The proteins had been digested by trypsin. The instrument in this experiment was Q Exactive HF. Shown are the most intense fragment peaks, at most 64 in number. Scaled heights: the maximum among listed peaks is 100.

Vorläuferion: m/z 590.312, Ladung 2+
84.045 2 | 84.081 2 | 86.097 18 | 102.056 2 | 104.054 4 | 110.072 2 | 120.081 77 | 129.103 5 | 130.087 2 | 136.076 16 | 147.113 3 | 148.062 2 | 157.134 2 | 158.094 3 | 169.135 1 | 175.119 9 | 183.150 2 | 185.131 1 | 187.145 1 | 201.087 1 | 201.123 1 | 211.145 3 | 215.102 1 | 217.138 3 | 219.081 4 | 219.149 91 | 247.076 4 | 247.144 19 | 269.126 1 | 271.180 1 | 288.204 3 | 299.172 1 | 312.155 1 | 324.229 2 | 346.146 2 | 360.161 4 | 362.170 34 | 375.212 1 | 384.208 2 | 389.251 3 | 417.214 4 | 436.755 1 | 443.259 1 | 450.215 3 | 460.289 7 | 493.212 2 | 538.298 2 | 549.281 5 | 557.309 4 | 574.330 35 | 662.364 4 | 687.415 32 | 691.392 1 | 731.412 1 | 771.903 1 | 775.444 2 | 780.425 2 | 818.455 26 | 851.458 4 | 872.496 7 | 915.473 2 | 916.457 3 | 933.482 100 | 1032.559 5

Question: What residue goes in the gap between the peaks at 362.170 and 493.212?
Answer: Delta = 131.042; match: methionine (M) (residue mass 131.040).

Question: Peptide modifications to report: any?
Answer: Yes, it bears deamidation on N3.

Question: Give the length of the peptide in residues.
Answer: Residue count: 10.

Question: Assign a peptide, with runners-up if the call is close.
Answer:
  FVN[Deamidated]MINATLR [99%]

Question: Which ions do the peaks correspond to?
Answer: 175.119 y1; 288.204 y2; 389.251 y3; 460.289 y4; 574.330 y5; 687.415 y6; 818.455 y7; 933.482 y8; 1032.559 y9; 247.144 b2; 362.170 b3; 493.212 b4; 158.094 y1-NH3; 443.259 y4-NH3; 557.309 y5-NH3; 915.473 y8-H2O; 916.457 y8-NH3; 219.149 a2; 215.102 VN[Deamidated] internal; 219.081 N[Deamidated]M-CO internal; 247.076 N[Deamidated]M internal; 299.172 INA internal; 346.146 VN[Deamidated]M internal; 360.161 N[Deamidated]MI internal; 86.097 imm(L/I); 104.054 imm(M); 120.081 imm(F)

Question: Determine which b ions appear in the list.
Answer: b2, b3 and b4.